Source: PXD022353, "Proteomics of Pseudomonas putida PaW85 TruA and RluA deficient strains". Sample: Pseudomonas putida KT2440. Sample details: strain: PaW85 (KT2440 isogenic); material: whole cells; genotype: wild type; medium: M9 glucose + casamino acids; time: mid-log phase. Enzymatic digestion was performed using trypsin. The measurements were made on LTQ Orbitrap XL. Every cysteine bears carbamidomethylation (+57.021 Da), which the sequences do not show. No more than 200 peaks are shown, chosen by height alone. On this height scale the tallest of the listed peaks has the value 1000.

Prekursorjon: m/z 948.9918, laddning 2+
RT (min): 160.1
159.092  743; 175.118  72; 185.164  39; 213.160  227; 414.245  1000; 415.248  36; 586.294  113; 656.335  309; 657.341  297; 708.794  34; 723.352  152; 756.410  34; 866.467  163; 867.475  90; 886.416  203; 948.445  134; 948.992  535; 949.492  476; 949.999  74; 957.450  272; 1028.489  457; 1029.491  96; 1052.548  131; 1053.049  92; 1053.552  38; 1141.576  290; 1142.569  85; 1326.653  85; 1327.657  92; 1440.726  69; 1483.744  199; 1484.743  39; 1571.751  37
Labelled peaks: [(175.118, "y1"), (185.164, "a2"), (213.160, "b2"), (414.245, "y4"), (415.248, "y4 iso1"), (586.294, "y6"), (723.352, "y7"), (756.410, "b7"), (886.416, "y8"), (948.992, "parent++"), (949.492, "parent++ iso1"), (949.999, "parent++ iso2"), (957.450, "y9"), (1028.489, "y10"), (1029.491, "y10 iso1"), (1141.576, "y11"), (1483.744, "b14"), (1484.743, "b14 iso1"), (1571.751, "y15")]
Possible identities:
1) VLLDTDVLAAYHGDPAAR (confidence 0.99)
Formula: C84H133N23O27
Precursor error: -2.7 ppm
Explained intensity: 65%
Bond coverage: 10 of 17
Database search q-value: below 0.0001
Protein: serine O-acetyltransferase (PP_0228, Q88RA5)
Residues: 131-148
Organism: Pseudomonas putida
Precursor neutral mass: 1895.969 Da